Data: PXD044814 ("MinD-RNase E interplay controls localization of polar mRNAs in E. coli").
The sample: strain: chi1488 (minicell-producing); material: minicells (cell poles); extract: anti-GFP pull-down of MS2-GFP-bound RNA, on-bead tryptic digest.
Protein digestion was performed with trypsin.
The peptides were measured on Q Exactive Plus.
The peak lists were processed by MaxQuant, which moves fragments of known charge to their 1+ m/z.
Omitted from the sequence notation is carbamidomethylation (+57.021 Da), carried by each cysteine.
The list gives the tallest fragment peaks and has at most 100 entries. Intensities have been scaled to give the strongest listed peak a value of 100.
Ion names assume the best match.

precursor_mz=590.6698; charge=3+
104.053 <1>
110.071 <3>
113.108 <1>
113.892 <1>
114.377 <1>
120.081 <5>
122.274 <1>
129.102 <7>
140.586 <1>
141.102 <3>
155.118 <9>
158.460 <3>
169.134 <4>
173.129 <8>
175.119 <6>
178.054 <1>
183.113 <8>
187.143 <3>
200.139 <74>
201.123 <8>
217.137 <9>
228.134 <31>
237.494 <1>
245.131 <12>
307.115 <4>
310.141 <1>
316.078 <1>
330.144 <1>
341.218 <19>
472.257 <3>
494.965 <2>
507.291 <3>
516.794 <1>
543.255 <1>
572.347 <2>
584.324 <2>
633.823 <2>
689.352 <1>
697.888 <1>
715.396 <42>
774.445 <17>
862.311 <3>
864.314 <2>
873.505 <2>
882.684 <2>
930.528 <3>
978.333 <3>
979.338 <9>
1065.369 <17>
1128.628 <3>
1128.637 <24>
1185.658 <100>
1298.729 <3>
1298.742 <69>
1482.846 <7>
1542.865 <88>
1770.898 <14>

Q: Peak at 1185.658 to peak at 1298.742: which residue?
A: The distance between the peaks is 113.084, which fits the residue mass of leucine or isoleucine (L/I), 113.084.

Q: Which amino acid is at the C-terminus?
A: Arginine (R)

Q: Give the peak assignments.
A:
y1 +R: 175.12
y7: 774.45
y9 +GV: 930.53
y11 +PT: 1128.64
y12 +G: 1185.66
y13 +I: 1298.74
y14++ +M: 715.40
y15 +L: 1542.87
b2 +NI: 228.13
b3 +L: 341.22
b4 +M: 472.26
y10-H2O++: 507.29
y12-H2O++: 584.32
a2: 200.14
internal-LM-CO: 217.14
internal-LM: 245.13
imm M: 104.05

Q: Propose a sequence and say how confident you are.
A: NILMIGPTGVGKTEIAR 99%

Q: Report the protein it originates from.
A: ATP-dependent protease ATPase subunit HslU (hslU, P0A6H6), residues 52 to 68.

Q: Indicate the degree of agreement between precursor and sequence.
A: Theoretical m/z = 590.6696, thus error = +0.4 ppm.